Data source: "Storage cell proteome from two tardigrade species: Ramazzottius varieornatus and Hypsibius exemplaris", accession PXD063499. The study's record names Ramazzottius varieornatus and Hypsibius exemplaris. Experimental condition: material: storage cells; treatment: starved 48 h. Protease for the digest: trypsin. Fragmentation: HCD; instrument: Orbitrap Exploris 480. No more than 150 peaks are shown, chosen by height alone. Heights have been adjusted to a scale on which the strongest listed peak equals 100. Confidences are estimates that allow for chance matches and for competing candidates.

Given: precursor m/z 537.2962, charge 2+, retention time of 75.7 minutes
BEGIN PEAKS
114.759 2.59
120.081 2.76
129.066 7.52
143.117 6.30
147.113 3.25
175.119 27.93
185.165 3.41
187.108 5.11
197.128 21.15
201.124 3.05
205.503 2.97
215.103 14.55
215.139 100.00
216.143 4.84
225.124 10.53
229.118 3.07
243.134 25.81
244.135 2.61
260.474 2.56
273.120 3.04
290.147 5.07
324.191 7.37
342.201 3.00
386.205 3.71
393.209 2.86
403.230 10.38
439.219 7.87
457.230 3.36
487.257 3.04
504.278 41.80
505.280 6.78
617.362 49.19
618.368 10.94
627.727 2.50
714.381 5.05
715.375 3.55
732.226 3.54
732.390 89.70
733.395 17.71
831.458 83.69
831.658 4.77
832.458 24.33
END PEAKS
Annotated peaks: y1 at 175.119; y2 at 290.147; y3 at 403.230; y4 at 504.278; y5 at 617.362; y6 at 732.390; y7 at 831.458; b2 at 243.134; b3 at 342.201; b4 at 457.230; y2-NH3 at 273.120; y3-NH3 at 386.205; y6-H2O at 714.381; b2-H2O at 225.124; b3-H2O at 324.191; b4-H2O at 439.219; a2 at 215.139; VD-CO internal at 187.108; DL-CO internal at 201.124; VD internal at 215.103; DL internal at 229.118; a2 M+1 at 216.143; b2 M+1 at 244.135; y4 M+1 at 505.280; y5 M+1 at 618.368; y6 M+1 at 733.395; y7 M+1 at 832.458
Interpretation: EIVDLTIDR (99%)
Backbone bonds with an ion: 7 of 8
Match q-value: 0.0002
Source protein: Tubulin alpha chain (RvY_15460-1, A0A1D1VWK4)
Protein positions: 112-120
Protein's organism: Ramazzottius varieornatus
Order not fixed by the main ion series: E1-I2